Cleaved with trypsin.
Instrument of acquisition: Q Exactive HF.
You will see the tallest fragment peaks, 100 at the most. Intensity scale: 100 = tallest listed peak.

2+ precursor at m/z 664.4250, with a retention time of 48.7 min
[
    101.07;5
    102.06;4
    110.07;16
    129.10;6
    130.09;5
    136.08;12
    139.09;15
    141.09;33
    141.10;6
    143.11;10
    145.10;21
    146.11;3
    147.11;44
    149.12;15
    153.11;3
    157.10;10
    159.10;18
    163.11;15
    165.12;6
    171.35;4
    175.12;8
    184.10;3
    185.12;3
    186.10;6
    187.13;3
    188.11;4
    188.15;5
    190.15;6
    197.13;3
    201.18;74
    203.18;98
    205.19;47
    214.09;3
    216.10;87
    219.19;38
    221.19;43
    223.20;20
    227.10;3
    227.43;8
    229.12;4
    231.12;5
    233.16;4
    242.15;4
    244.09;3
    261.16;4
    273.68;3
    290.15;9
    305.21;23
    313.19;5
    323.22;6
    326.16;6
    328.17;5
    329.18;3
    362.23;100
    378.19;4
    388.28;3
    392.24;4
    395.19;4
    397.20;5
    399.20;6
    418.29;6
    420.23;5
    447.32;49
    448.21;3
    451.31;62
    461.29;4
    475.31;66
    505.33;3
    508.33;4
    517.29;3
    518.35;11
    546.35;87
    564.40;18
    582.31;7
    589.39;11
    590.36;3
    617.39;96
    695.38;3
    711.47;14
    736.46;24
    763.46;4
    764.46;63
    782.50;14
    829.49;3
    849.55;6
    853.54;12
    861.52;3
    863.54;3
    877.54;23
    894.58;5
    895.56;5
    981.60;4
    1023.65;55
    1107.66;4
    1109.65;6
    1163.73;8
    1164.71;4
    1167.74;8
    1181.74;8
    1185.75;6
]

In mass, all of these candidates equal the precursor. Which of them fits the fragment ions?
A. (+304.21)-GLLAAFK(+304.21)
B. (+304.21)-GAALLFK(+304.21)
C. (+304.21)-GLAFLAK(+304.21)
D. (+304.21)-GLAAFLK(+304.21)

D. Matched ions (b and y): 5 for A, 5 for B, 7 for C and 11 for D.

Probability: 99%
Fragment matches:
451.31	y1
564.40	y2
711.47	y3
782.50	y4
853.54	y5
362.23	b1
475.31	b2
546.35	b3
617.39	b4
764.46	b5
877.54	b6
447.32	a2
518.35	a3
589.39	a4
736.46	a5
849.55	a6
290.15	internal AAF
305.21	intact tag